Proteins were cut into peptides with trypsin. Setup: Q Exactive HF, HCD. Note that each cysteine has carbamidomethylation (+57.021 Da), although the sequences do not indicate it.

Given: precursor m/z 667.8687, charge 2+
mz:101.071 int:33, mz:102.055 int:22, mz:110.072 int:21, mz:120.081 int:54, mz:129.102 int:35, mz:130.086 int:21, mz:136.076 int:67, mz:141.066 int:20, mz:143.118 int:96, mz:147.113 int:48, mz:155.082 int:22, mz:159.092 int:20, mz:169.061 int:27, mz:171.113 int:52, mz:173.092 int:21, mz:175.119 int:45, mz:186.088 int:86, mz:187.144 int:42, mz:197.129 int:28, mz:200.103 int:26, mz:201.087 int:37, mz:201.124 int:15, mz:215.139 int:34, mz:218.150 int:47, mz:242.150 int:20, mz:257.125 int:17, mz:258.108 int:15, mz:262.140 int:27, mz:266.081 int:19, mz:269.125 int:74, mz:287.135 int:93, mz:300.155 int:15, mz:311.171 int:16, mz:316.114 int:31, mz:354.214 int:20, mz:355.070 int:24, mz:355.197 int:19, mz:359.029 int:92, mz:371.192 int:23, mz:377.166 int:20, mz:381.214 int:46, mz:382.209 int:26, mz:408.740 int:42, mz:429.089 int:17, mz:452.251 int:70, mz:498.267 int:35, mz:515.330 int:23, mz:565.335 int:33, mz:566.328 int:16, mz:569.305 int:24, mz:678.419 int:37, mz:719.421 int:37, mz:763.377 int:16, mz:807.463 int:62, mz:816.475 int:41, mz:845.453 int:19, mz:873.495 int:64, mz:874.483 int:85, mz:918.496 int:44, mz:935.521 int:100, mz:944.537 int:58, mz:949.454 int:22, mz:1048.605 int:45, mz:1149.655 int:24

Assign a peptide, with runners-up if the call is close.
ANTLQELIAYAK (prob. 0.99)

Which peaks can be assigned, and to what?
147.113: y1 +K, 218.150: y2 +A, 381.214: y3 +Y, 452.251: y4 +A, 565.335: y5 +I, 678.419: y6 +L, 807.463: y7 +E, 935.521: y8 +Q, 1048.605: y9 +L, 1149.655: y10 +T, 186.088: b2 +AN, 287.135: b3 +T, 129.102: y1-H2O, 130.086: y1-NH3, 201.124: y2-NH3, 918.496: y8-NH3, 566.328: y10-H2O²⁺, 169.061: b2-NH3, 269.125: b3-H2O, 382.209: b4-H2O, 187.144: internal TL-CO, 197.129: internal TL-H2O, 215.139: internal TL, 242.150: internal LQ, 258.108: internal QE, 371.192: internal LQE, 101.071: Imm-Q, 102.055: Imm-E, 136.076: Imm-Y

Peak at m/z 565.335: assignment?
The annotation at m/z 565.335 is y5, which stands for the last 5 residues (IAYAK), charge 1+.

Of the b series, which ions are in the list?
b2 and b3.